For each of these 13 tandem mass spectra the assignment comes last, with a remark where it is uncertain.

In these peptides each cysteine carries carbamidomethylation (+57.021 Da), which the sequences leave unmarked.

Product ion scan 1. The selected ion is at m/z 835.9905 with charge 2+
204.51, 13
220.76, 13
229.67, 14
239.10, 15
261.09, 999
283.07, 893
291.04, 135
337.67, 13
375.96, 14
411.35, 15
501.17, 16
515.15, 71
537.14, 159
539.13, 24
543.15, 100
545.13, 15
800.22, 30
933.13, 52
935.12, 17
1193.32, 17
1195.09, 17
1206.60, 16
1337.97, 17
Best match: no confident match
Neutral mass: 1669.966 Da

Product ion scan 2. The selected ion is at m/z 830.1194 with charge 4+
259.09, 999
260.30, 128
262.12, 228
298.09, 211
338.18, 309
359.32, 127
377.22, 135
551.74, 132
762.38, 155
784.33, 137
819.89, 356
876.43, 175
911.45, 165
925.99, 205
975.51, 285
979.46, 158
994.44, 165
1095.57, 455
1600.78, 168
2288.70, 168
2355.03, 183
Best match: GDFNGDNIVCHMHGYEYNVFTGRLENMK
Confidence: 60%
Neutral mass: 3316.448 Da
What each peak is:
| m/z | ion |
|---|---|
| 979.46 | y16++ |
| 1095.57 | y9+ |
| 1600.78 | y13+ |

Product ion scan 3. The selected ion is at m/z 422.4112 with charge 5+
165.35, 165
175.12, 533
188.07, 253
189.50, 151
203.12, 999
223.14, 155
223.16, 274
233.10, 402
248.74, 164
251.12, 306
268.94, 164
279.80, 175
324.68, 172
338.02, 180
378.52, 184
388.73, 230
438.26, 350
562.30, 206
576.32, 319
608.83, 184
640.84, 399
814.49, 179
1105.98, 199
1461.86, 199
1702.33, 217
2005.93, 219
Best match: no confident match
Neutral mass: 2107.020 Da

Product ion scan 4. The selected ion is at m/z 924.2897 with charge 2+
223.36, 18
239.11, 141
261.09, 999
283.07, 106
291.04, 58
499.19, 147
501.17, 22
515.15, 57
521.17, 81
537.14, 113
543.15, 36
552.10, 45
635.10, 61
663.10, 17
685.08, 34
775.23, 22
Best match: unknown
Neutral mass: 1846.565 Da

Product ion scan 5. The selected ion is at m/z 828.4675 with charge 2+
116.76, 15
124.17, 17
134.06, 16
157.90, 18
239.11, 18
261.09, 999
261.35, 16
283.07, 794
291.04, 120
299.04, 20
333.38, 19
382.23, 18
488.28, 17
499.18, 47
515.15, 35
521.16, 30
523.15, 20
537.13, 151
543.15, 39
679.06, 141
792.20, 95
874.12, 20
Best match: unassigned
Neutral mass: 1654.920 Da

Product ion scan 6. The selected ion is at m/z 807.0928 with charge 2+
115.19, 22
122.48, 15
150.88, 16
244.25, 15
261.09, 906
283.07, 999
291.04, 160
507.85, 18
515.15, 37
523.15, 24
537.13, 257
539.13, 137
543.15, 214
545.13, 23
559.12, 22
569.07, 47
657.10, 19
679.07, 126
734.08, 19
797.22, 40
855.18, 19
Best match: unknown
Neutral mass: 1612.171 Da

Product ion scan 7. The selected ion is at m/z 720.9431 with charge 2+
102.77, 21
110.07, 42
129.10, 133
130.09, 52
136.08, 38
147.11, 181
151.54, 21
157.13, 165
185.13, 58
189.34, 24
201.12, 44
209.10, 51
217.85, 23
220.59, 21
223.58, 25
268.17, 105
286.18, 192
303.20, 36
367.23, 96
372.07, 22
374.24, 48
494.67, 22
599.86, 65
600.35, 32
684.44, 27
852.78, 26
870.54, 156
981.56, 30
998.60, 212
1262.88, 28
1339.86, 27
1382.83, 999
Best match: none found
Neutral mass: 1439.872 Da

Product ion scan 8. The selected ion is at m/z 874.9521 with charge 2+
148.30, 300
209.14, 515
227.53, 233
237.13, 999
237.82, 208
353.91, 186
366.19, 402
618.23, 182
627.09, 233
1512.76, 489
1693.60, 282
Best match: HVFYISEKDGAANAVK
Confidence: 60%
Neutral mass: 1747.890 Da
What each peak is:
| m/z | ion |
|---|---|
| 209.14 | a2+ |
| 237.13 | b2+ |
| 366.19 | b3-H2O+ |
| 1512.76 | y14+ |

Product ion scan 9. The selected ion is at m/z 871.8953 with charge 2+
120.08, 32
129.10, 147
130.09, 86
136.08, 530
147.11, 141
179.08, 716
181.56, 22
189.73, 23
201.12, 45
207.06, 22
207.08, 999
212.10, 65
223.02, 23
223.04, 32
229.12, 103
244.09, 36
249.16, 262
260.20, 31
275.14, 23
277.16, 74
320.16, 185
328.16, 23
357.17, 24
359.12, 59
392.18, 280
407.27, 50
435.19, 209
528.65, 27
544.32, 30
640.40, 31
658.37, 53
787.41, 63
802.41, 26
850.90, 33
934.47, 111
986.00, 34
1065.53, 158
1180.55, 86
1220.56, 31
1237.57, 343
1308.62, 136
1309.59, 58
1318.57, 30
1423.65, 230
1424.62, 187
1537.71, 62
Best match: KDMEIGICGEHGGDPK
Confidence: 40%
Neutral mass: 1741.776 Da
What each peak is:
| m/z | ion |
|---|---|
| 129.10 | y1-H2O+ |
| 130.09 | y1-NH3+ |
| 147.11 | y1+ |
| 787.41 | b7+ |

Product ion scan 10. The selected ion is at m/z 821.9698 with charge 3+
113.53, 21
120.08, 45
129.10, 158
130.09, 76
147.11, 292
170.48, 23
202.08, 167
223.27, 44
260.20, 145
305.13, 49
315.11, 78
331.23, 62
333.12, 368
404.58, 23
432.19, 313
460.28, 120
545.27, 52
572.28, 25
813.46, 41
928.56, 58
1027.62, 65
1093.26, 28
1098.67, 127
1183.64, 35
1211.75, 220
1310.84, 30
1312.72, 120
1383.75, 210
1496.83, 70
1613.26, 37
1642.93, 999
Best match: not identified
Neutral mass: 2462.888 Da

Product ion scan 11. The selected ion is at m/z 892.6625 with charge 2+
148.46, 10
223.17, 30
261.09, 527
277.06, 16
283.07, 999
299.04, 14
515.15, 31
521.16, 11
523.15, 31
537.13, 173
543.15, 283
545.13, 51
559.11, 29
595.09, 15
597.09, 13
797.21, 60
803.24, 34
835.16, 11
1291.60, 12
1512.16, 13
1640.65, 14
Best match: no confident match
Neutral mass: 1783.310 Da

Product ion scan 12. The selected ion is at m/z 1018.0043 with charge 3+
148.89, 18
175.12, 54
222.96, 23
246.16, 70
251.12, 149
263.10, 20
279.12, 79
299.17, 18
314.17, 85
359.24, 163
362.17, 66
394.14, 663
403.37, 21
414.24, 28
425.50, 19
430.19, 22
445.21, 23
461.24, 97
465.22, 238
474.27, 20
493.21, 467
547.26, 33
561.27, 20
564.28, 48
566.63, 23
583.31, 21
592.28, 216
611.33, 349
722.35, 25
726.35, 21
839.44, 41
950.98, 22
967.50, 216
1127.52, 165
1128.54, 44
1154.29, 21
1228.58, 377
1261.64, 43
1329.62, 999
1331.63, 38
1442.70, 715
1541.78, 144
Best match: not identified
Neutral mass: 3050.991 Da

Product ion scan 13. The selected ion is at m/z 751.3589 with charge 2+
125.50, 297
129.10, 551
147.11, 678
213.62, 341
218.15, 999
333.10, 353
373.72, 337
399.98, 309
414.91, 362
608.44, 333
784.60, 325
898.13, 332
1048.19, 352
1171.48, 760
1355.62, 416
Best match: MYRFDQNSEIAK
Confidence: 90%
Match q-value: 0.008; Neutral mass: 1500.703 Da
What each peak is:
| m/z | ion |
|---|---|
| 129.10 | y1-H2O+ |
| 147.11 | y1+ |
| 218.15 | y2+ |
| 1171.48 | b9+ |
| 1355.62 | b11+ |

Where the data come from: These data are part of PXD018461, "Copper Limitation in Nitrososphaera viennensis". Biological source: Nitrososphaera viennensis EN76. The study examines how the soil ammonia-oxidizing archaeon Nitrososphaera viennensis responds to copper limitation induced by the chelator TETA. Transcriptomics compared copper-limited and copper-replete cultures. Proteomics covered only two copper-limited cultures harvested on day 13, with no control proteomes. Proteins were cut into peptides with trypsin. Mass spectrometer used: Q Exactive Plus. Multiply charged fragments may be listed at their singly charged m/z, since the data were charge-deconvoluted.